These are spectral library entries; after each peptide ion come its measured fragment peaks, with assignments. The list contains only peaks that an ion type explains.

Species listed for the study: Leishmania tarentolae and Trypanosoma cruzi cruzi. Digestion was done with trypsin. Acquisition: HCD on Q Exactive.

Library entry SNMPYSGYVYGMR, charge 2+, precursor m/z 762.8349
136.076/7% [imm(Y)] 174.087/7% [a2] 175.119/7% [y1] 184.071/1% [b2-H2O] 185.056/11% [b2-NH3]
202.082/100% [b2] 233.128/23% [int(PY-CO)] 261.124/10% [int(PY)] 308.123/1% [int(YSG)] 316.096/5% [b3-NH3]
330.142/2% [int(PYS-H2O)] 333.123/5% [b3] 348.154/4% [int(PYS)] 363.183/5% [y3] 392.163/2% [int(MPY)]
413.150/1% [b4-NH3] 526.243/8% [y4] 568.238/2% [int(PYSGY)] 625.307/6% [y5] 667.304/1% [int(PYSGYV)]
788.371/3% [y6] 845.398/14% [y7] 932.429/31% [y8] 1095.493/18% [y9] 1174.536/2% [y10-H2O]
1192.546/62% [y10]
ID confidence: 0.99

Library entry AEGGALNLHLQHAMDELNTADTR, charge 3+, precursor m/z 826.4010
173.092/63% [a2] 175.120/7% [y1] 186.087/5% [int(GGA)] 201.087/35% [b2] 209.104/3% [int(HA)]
228.134/3% [int(LN)] 244.093/3% [int(EGG)] 251.150/5% [int(LH)] 258.107/7% [b3] 259.140/3% [y2-NH3]
276.167/100% [y2] 297.120/8% [b4-H2O] 299.171/4% [int(ALN)] 315.129/10% [b4] 358.172/6% [a5]
368.157/3% [b5-H2O] 379.207/4% [int(HLQ)] 386.167/7% [b5] 391.194/5% [y3] 462.230/5% [y4]
478.277/3% [int(LNLH)] 563.276/7% [y5] 596.269/4% [b7-NH3] 621.327/4% [b12++] 656.839/4% [b13++]
677.320/23% [y6] 687.311/5% [y12++] 726.377/3% [b8] 790.404/11% [y7] 820.724/3% [p-NH3+++]
863.436/4% [b9] 876.410/6% [y15++] 901.441/3% [y8-H2O] 919.449/15% [y8] 932.961/4% [y16++]
976.515/4% [b10] 989.966/6% [y17++] 1034.474/18% [y9] 1046.516/6% [y18++] 1104.574/6% [b11]
1139.061/14% [y21++] 1165.516/26% [y10] 1236.553/21% [y11] 1373.616/12% [y12] 1501.673/6% [y13]
1614.758/8% [y14]
ID confidence: 0.99

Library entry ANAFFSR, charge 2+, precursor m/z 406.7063
60.045/2% [imm(S)] 87.056/7% [imm(N)] 112.087/5% [imm(R-NH3)] 120.081/47% [imm(F)] 158.093/32% [a2]
169.061/45% [b2-NH3] 175.119/34% [y1] 186.087/100% [b2] 191.118/9% [int(AF-CO)] 207.112/2% [int(FS-CO)]
219.113/8% [int(AF)] 235.107/3% [int(FS)] 239.115/3% [b3-H2O] 240.098/15% [b3-NH3] 245.125/12% [y2-NH3]
257.125/19% [b3] 262.151/23% [y2] 333.155/2% [int(NAF)] 391.209/3% [y3-H2O] 392.194/9% [y3-NH3]
409.220/97% [y3] 539.263/3% [y4-NH3] 556.288/47% [y4] 627.326/49% [y5] 724.339/3% [y6-NH3]
741.362/3% [y6]
ID confidence: 0.99

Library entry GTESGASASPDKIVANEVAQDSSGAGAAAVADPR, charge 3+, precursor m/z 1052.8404
244.093/4% [int(NE)] 254.161/1% [y2-H2O] 255.145/2% [y2-NH3] 270.106/1% [b3-H2O] 272.172/100% [y2]
315.129/6% [int(ANE)] 341.182/2% [int(PDK)] 343.160/2% [int(NEV)] 387.199/3% [y3] 414.200/4% [int(VANE)]
428.215/1% [int(SPDK)] 458.237/4% [y4] 503.209/1% [b6] 553.335/2% [int(PDKIV)] 557.306/4% [y5]
572.231/2% [b7-H2O] 590.242/1% [b7] 624.372/2% [int(PDKIVA)] 628.342/5% [y6] 643.270/2% [b8-H2O]
699.380/7% [y7] 730.299/2% [b9-H2O] 748.309/2% [b9] 770.416/3% [y8] 799.368/1% [b17-NH3++]
807.885/2% [b17++] 827.439/14% [y9] 898.477/4% [y10] 955.497/10% [y11] 1042.527/5% [y12]
1129.560/7% [y13] 1183.571/1% [b13-H2O] 1201.571/3% [b13] 1244.589/7% [y14] 1300.639/6% [b14]
1355.625/1% [y15-NH3] 1371.685/3% [b15] 1443.683/7% [y16] 1485.725/1% [b16] 1542.747/1% [y17]
1614.764/2% [b17] 1615.765/3% [b17 13C] 1713.834/3% [b18] 1714.827/4% [b18 13C] 1784.873/2% [b19]
ID confidence: 0.99

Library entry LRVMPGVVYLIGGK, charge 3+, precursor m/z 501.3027
127.087/16% [b2-NH3++] 129.102/16% [y1-H2O] 130.086/6% [y1-NH3] 136.076/17% [imm(Y)] 147.113/11% [y1]
155.081/100% [int(PG)] 171.149/5% [int(VV-CO)] 186.124/6% [y2-H2O] 199.144/3% [int(VV)] 199.181/2% [int(LI-CO)]
204.134/16% [y2] 227.175/1% [int(LI)] 235.143/5% [int(VY-CO)] 243.145/2% [y3-H2O] 249.160/6% [int(YL-CO)]
253.165/1% [b2-NH3] 254.150/62% [int(PGV)] 256.165/4% [int(GVV)] 261.155/66% [y3] 263.139/11% [int(VY)]
277.155/7% [int(YL)] 353.218/16% [int(PGVV)] 356.231/2% [y4-H2O] 362.206/4% [int(VVY)] 374.240/42% [y4]
376.223/12% [int(VYL)] 390.238/2% [int(YLI)] 419.227/4% [int(GVVY)] 447.258/1% [int(YLIG)] 487.325/27% [y5]
489.308/3% [int(VYLI)] 516.282/9% [int(PGVVY)] 629.365/10% [int(PGVVYL)] 650.387/62% [y6] 654.375/18% [b6]
725.449/9% [a7] 749.456/61% [y7] 753.443/13% [b7] 824.518/3% [a8] 848.523/24% [y8]
852.511/5% [b8] 905.545/76% [y9] 1015.569/1% [b9]
ID confidence: 0.99

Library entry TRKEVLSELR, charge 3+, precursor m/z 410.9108
86.097/100% [imm(L/I)] 102.056/8% [imm(E)] 158.092/7% [y1-NH3] 173.129/5% [int(LS-CO)] 175.119/27% [y1]
201.124/5% [int(LS)] 217.082/6% [int(SE)] 241.129/6% [b2-NH3] 258.147/7% [b4++] 271.178/4% [y2-NH3]
288.203/41% [y2] 386.251/7% [b3] 417.246/14% [y3] 487.301/4% [a4] 504.279/76% [y4]
515.293/22% [b4] 586.368/8% [a5] 614.364/14% [b5] 617.365/32% [y5]
ID confidence: 0.99